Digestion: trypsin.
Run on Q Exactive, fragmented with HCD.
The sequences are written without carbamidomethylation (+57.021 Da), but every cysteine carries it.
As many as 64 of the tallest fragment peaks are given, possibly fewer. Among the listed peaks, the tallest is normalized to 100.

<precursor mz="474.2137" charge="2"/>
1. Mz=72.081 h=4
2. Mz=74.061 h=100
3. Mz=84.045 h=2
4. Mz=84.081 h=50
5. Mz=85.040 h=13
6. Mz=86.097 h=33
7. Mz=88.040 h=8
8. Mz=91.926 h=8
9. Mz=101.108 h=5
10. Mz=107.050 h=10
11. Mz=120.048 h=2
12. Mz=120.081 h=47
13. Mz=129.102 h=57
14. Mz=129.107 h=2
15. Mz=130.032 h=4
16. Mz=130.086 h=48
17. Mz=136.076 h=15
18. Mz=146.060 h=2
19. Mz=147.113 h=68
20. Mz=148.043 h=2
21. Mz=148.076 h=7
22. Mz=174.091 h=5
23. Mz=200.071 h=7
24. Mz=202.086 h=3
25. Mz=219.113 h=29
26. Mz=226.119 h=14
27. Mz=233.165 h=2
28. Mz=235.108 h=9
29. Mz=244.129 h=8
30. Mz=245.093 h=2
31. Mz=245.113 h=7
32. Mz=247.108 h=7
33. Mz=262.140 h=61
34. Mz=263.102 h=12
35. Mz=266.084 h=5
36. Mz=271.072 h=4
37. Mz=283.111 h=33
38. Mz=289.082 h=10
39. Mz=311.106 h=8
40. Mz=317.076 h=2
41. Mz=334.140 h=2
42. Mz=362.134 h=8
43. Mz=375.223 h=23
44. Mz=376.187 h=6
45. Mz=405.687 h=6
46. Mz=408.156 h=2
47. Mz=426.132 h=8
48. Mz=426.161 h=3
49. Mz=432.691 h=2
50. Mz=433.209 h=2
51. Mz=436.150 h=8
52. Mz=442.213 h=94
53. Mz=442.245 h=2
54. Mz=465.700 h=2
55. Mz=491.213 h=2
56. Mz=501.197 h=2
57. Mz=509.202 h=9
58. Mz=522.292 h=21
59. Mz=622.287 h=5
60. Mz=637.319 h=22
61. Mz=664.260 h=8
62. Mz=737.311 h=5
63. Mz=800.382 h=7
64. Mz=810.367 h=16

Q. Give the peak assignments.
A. y1 147.11, y2 262.14, y3 375.22, y4 522.29, y5 637.32, y6 800.38, b2 311.11, b3 426.13, y1-H2O 129.10, y1-NH3 130.09, y2-H2O 244.13, y2-NH3 245.11, b2-CH4SO 247.11, b3-CH4SO 362.13, b4-CH4SO 509.20, b5-CH4SO 622.29, b6-CH4SO 737.31, a1 120.05, a2 283.11, precursor-CH4SO^2 442.21, precursor-NH3^2 465.70, internal DF-CO 235.11, internal DF 263.10, internal DFL 376.19, internal DFLD 491.21, K-NH3 immonium 84.08, L/I immonium 86.10, D immonium 88.04, K immonium 101.11, F immonium 120.08, Y immonium 136.08

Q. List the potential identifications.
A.
  M[Oxidation]YDFLDK 0.99

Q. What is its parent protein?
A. Large ribosomal subunit protein uL5 (rplE, A0A1H2VM57, Tepidimicrobium xylanilyticum), residues 97 to 103; it is shared, with other genes numbering 1.